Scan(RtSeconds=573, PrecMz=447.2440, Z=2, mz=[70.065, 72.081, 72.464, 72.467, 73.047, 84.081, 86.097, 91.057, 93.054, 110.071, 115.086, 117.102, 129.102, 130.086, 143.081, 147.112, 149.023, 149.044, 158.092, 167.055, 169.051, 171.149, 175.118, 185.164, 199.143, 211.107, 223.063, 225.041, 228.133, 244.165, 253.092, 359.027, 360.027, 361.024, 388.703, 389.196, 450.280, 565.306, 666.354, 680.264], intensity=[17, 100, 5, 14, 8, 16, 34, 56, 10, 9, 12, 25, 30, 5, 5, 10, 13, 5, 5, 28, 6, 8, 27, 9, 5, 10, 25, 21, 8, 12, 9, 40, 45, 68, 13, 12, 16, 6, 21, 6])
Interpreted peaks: 175.118 = y1 +R | 450.280 = y3 +FK | 565.306 = y4 +D | 666.354 = y5 +T | 228.133 = b2 +VQ | 158.092 = y1-NH3 | 388.703 = y6-H2O 2+ | 389.196 = y6-NH3 2+ | 211.107 = b2-NH3 | 72.081 = immonium V | 84.081 = immonium K-NH3
First choice: VQTDFKR
Reliability: 98%
Alternative assignments: -
Formula: C39H64N12O12
Bonds covered: 4 of 6
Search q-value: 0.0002
Protein match: Putative Outer membrane efflux protein (NITMOv2_3577, A0A0K2GGL0)
Position in protein: 438-444
Organism: Nitrospira moscoviensis

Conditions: The sample was sourced from Nitrospira moscoviensis. The sample: run type: fraction series; strain: M-1; genome: NZ_CP011801.1; material: cells; medium: NOB mineral salts medium with nitrite; setting: membrane bioreactor, steady state; extract: soluble protein fraction, high pH reversed-phase fractionated; fraction: high pH fraction 2. Digested with trypsin. Instrument for these spectra: Q Exactive.